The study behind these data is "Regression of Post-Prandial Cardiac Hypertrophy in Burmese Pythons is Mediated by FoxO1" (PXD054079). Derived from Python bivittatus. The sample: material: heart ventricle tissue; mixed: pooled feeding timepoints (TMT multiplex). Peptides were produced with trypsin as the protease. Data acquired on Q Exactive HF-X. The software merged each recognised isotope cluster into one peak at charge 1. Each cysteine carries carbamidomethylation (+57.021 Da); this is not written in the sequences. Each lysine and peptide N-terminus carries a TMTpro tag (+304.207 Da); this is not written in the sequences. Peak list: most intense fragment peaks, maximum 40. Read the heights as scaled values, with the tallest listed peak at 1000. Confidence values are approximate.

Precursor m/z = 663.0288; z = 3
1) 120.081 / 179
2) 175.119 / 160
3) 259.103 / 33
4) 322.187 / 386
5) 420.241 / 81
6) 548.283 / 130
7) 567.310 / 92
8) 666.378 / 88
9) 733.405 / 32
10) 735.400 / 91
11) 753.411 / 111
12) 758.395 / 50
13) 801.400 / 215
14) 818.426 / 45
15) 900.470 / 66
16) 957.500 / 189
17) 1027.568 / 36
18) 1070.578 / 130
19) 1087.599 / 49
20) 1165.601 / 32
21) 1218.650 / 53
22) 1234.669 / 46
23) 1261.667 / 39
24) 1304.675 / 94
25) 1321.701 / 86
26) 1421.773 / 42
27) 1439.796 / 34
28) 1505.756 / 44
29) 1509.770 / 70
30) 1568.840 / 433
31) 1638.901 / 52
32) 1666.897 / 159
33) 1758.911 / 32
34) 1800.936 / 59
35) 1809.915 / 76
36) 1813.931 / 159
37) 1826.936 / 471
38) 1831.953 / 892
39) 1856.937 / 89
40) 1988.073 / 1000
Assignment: DFVSFGLVGGRPEFR (0.99)
PTMs: only the fixed ones; Elemental formula: C86[13C]7H140N22[15N]2O24; Monoisotopic mass: 1986.0648 Da; Intensity explained: 37%; Organism: Python bivittatus; Observed mass: 1986.065 Da; Order taken from the database: G9-R11, P12-E13
Fragment assignments: 322.187 is y2; 801.400 is y7-NH3; 957.500 is b6; 120.081 is immonium F; 175.119 is y1; 548.283 is y4; 1070.578 is b7; 753.411 is b4; 1304.675 is y12-NH3; 567.310 is b2; 735.400 is b4-H2O; 666.378 is b3; 1321.701 is y12; 420.241 is b1; 900.470 is b5; 1087.599 is y10; 1234.669 is y11; 818.426 is y7; 1439.796 is b11